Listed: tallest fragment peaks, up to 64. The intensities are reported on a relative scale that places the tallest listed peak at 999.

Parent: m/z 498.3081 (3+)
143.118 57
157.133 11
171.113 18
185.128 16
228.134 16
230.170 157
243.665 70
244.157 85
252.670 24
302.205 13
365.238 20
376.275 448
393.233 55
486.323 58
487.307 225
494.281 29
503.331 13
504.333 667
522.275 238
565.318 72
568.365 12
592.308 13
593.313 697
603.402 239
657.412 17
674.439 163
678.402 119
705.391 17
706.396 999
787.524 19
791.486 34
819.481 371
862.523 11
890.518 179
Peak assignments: 376.28 y1 | 504.33 y2 | 252.67 y2 2+ | 603.40 y3 | 302.21 y3 2+ | 674.44 y4 | 787.52 y5 | 486.32 y7 2+ | 393.23 b1 | 522.28 b2 | 593.31 b3 | 706.40 b4 | 819.48 b5 | 890.52 b6 | 487.31 y2-NH3 | 244.16 y2-NH3 2+ | 657.41 y4-NH3 | 365.24 a1 | 494.28 a2 | 565.32 a3 | 678.40 a4 | 791.49 a5 | 862.52 a6 | 143.12 AV-CO internal | 157.13 AL-CO internal | 171.11 AV internal | 185.13 AL internal | 228.13 VQ internal | 230.17 tag ion
Proposed peptide: [+229.1629]-YEALLAVQK[+229.1629]
Probability correct: 99%
Not ruled out: n/a
Mods: a TMT 6/10/11-plex tag on the N-terminus and a TMT 6/10/11-plex tag on K9 | Chemical formula: C64[13C]8H119N13[15N]2O18 | Monoisotopic mass: 1491.9067 Da | Mass error: -2.8 ppm | Share of listed intensity explained: 98% | Bond coverage: 8 of 8 | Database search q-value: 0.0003 | From protein: V-type proton ATPase subunit H (VhaSFD, Q9V3J1)

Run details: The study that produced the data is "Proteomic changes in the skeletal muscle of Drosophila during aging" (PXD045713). Species of origin: Drosophila melanogaster. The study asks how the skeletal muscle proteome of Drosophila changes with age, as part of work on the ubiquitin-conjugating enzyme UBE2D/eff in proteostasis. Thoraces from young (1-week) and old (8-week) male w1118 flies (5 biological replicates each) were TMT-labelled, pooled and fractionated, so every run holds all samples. Conditions of this sample: run type: fraction series; strain: w1118; material: thorax (skeletal muscle), male; mixed conditions: age 1 week and 8 weeks; fraction: 4. Digestion: trypsin. Acquisition details: instrument Orbitrap Fusion, fragmentation HCD.